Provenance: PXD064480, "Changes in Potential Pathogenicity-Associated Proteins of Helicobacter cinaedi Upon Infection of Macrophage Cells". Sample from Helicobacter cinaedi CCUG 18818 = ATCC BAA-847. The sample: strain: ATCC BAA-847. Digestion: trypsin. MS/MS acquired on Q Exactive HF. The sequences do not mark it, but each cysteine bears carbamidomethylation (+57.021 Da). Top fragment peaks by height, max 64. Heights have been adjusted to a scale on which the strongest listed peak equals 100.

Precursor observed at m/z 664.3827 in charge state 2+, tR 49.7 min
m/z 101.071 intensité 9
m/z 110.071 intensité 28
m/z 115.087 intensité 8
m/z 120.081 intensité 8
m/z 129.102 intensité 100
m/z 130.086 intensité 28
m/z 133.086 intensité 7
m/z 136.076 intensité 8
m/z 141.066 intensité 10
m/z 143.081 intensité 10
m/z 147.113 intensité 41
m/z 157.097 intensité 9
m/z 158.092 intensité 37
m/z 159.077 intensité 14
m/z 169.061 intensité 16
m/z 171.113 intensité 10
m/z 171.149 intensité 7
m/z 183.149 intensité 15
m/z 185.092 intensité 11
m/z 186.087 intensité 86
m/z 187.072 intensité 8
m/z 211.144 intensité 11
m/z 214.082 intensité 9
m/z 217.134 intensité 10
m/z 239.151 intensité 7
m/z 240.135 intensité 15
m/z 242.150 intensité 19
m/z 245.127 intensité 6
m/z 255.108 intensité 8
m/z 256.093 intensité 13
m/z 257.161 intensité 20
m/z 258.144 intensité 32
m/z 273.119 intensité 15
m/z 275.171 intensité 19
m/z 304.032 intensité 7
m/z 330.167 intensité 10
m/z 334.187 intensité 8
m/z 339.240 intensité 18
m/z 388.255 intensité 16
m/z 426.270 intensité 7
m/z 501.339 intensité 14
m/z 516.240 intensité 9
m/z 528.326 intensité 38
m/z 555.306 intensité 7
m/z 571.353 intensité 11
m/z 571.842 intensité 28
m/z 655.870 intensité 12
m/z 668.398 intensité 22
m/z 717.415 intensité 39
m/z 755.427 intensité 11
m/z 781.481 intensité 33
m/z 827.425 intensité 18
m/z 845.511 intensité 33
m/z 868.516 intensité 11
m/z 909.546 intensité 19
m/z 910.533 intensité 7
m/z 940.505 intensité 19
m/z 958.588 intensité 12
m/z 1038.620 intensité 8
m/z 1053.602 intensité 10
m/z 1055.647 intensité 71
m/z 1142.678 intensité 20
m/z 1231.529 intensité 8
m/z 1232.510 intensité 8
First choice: NASPLKSEILQK
Match probability: 99%
Mods: none; Backbone bonds with an ion: 9 of 11; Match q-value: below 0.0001; Protein match: 3-isopropylmalate dehydrogenase (leuB, A0AAI8MR66)
Identified fragments: 129.10 (y1-H2O), 186.09 (b2), 1055.65 (y9), 147.11 (y1), 717.42 (y6), 528.33 (y9++), 158.09 (a2), 845.51 (y7), 258.14 (y2-NH3), 571.84 (y10++), 130.09 (y1-NH3), 668.40 (internal PLKSEI), 1142.68 (y10), 257.16 (y2-H2O), 940.51 (b9), 242.15 (internal LQ), 275.17 (y2), 339.24 (internal PLK), 827.43 (b8), 169.06 (b2-NH3), 388.26 (y3), 183.15 (internal PL-CO), 273.12 (b3), 159.08 (internal AS), 501.34 (y4), 256.09 (b3-NH3), 958.59 (y8), 655.87 (prec-NH3++), 185.09 (internal SP), 211.14 (internal PL), 141.07 (internal AS-H2O), 1053.60 (b10), 330.17 (internal SEI), 157.10 (internal SP-CO), 101.07 (Imm-Q), 255.11 (b3-H2O), 1038.62 (y9-NH3), 426.27 (internal SPLK), 245.13 (a3)